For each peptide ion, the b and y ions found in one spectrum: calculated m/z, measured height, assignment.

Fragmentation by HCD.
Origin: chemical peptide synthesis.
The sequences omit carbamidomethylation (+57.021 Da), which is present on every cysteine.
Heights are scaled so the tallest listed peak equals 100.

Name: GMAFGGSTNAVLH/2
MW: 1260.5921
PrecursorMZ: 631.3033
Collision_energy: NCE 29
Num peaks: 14
156.08 100 y1
189.07 51 b2
260.11 63 b3
269.16 17 y2
368.23 6 y3
439.27 9 y4
501.75 25 y10++
537.27 6 y11++
654.36 6 y6
741.39 14 y7
798.41 28 y8
855.43 90 y9
1002.50 24 y10
1073.54 16 y11

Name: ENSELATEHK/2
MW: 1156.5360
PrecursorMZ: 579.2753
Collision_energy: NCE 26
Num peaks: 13
147.11 24 y1
244.09 30 b2
284.17 31 y2
331.12 10 b3
457.73 33 y8++
514.26 41 y4
514.75 32 y9++
573.25 28 b5
585.30 100 y5
698.38 69 y6
827.43 24 y7
914.46 71 y8
1011.44 9 b9

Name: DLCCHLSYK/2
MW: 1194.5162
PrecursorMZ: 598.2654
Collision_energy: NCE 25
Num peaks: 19
147.11 23 y1
229.12 19 b2
310.18 18 y2
324.18 1 y5++
389.15 14 b3
397.21 37 y3
404.19 1 y6++
443.68 1 b7++
484.21 100 y7++
510.29 16 y4
540.75 49 y8++
549.18 2 b4
647.35 18 y5
686.24 12 b5
799.32 21 b6
807.38 35 y6
886.35 12 b7
967.41 46 y7
1049.42 8 b8

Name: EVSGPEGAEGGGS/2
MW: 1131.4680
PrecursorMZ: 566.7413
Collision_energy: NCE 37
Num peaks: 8
106.05 100 y1
163.07 91 y2
229.12 21 b2
277.11 25 y4
406.16 6 y5
656.29 15 b7
727.33 7 b8
760.31 6 y9